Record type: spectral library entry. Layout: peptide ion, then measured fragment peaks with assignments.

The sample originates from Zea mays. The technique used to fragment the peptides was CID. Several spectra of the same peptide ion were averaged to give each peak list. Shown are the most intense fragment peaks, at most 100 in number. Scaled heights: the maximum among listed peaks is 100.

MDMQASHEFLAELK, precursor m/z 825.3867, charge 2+
219.083|7% <a(2)>
260.192|16% <y(2)>
263.132|6%
358.208|7%
389.237|22% <y(3)>
395.128|6%
396.131|6%
409.240|9%
410.233|6%
446.156|6%
460.281|15% <y(4)>
485.277|7%
488.236|7%
527.255|5% <internal HEFL>
527.780|6%
530.237|9%
533.195|18%
536.197|5%
559.313|9%
562.209|8%
576.237|5%
588.722|10%
603.389|8%
619.206|6%
623.252|8%
628.822|5%
631.266|5% <b(11)^2>
632.761|5%
637.315|13%
638.815|9%
640.260|6%
655.846|6%
658.354|7%
664.239|17% <b(6)>
677.390|8%
684.367|7%
684.821|7%
687.768|7%
702.357|12% <y(12)^2>
702.845|21%
704.351|6%
709.830|6%
712.872|5%
716.828|9%
720.416|20% <y(6)>
727.329|11%
732.124|9%
738.855|12%
750.858|7% <y(13)-18^2>
751.347|8% <y(13)-17^2>
753.325|5%
757.353|6%
759.852|8% <y(13)^2>
760.857|100%
764.411|5%
764.852|6%
766.341|9%
771.396|5%
774.378|25%
777.373|5%
785.854|10%
801.388|6%
802.889|5%
803.884|13%
804.396|10%
808.016|7%
814.333|5%
816.376|13% <precursor-18^2>
816.864|16% <precursor-17^2>
817.405|10%
818.359|7%
818.422|8%
827.383|17%
827.427|27%
830.147|6%
841.254|5%
852.392|5%
893.459|7%
904.443|6%
908.442|10%
930.309|7% <b(8)>
944.407|6%
975.446|5%
986.512|14% <y(8)>
989.526|8%
999.489|5%
1002.469|5%
1015.443|5%
1054.507|6%
1059.442|13%
1073.545|19% <y(9)>
1104.491|6%
1110.547|7%
1121.507|24%
1144.581|14% <y(10)>
1163.536|6%
1164.554|7%
1263.500|6%
1390.569|8% <b(12)>
1403.703|11% <y(12)>
Assignment confidence: near certain